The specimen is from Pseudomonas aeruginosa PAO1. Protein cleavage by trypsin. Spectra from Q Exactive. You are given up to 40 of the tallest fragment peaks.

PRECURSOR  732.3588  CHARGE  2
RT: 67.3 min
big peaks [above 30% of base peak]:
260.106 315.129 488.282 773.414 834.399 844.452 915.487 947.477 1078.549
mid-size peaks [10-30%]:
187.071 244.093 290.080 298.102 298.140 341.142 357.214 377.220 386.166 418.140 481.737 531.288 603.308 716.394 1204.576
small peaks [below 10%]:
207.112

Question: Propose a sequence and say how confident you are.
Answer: ADQAYAAGIDGQGVK
Probability correct: 99%

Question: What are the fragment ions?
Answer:
b2	187.07
DQ internal	244.09
b3-17	298.10
b3	315.13
b4	386.17
y5	488.28
y6	603.31
y7	716.39
y8	773.41
y9	844.45
y10	915.49
y11	1078.55
Probably co-isolated: VC[Carbamidomethyl]EQLTSDAGEVR (2+, m/z 732.34): b2 260.11, y5 531.29, y8 834.40, y9 947.48, y11 1204.58